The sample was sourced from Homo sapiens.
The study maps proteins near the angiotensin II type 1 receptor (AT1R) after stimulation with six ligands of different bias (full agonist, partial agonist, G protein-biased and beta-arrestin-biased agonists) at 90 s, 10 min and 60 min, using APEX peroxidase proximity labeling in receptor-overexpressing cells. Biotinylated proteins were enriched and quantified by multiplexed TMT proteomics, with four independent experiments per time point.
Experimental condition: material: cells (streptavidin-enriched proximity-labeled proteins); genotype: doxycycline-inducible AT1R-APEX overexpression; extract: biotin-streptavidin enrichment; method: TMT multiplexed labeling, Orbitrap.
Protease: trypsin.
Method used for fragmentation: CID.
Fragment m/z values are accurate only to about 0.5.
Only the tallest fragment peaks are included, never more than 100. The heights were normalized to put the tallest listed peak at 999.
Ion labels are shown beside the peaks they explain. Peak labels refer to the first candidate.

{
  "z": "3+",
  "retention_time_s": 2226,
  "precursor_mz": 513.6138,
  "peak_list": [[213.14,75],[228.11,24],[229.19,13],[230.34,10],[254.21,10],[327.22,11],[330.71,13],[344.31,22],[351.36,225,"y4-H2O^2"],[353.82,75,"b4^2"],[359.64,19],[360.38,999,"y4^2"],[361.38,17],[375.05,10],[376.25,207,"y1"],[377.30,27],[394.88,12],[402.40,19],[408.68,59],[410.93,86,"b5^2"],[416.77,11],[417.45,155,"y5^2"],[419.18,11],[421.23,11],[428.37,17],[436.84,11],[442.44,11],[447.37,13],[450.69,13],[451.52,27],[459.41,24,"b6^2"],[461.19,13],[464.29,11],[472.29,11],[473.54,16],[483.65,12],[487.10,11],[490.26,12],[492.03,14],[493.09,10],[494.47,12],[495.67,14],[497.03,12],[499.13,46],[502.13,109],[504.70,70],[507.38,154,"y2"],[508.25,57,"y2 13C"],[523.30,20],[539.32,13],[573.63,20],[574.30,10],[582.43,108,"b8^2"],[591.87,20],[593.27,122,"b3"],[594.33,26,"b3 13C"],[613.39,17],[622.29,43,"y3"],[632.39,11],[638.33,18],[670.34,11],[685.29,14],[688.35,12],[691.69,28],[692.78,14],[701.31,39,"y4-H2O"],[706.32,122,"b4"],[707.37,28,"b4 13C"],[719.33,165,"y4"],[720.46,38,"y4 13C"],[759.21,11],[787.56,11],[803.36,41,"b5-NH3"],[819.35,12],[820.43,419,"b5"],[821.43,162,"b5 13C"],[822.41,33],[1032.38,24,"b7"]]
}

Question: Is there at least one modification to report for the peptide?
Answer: Yes, the peptide carries a TMT 6/10/11-plex tag on the N-terminus and a TMT 6/10/11-plex tag on K9.

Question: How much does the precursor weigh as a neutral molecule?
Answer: Take the m/z, subtract 1.00728, multiply what remains by 3, and you get 1537.820 Da.

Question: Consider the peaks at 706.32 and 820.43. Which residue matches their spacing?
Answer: They sit 114.11 apart, and that matches asparagine (N) (residue mass 114.04).

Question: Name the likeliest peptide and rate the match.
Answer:
1. [TMT6plex]-FSEINPDMK[TMT6plex] (prob. 99%)

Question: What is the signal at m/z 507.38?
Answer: The ion y2 gives the peak at m/z 507.38; it corresponds to the last 2 residues (MK), charge 1+.

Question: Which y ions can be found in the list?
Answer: y1, y2, y3, y4 and y5.

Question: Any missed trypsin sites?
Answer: No missed sites.